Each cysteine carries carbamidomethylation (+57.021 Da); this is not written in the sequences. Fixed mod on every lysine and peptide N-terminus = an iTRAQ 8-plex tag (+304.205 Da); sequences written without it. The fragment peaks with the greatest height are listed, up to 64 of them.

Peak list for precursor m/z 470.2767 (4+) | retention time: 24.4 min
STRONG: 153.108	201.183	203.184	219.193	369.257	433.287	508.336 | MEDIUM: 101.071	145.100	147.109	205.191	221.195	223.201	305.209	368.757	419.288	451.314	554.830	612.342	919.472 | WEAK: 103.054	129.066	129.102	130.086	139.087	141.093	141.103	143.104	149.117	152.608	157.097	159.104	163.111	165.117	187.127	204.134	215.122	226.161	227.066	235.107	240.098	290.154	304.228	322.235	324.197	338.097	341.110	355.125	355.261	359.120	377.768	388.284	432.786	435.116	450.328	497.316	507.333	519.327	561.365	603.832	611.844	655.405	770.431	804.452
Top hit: KQQDDFGK [0.99]
Modified residues: only the fixed ones; Formula: C62[13C]21H136N21[15N]3O24; Calculated mass: 1877.0775 Da; Mass error: +0.1 ppm; Cleavages seen: 7 of 7; Observed mass: 1877.078 Da
Assigned peaks:
m/z 451.314: y1 +K
m/z 226.161: y1(2+)
m/z 508.336: y2 +G
m/z 655.405: y3 +F
m/z 770.431: y4 +D
m/z 369.257: b1(2+) +K
m/z 433.287: b2(2+) +Q
m/z 497.316: b3(2+) +Q
m/z 554.830: b4(2+) +D
m/z 612.342: b5(2+) +D
m/z 603.832: b5-NH3(2+)
m/z 359.120: internal QDD
m/z 101.071: Q immonium
m/z 305.209: intact tag

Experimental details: Species: Capra hircus. Sample conditions: strain: Anhui white goat; material: ovary; itraq mix: prepubertal and pubertal ovaries. The protease here was trypsin. Instrument of acquisition: Q Exactive HF.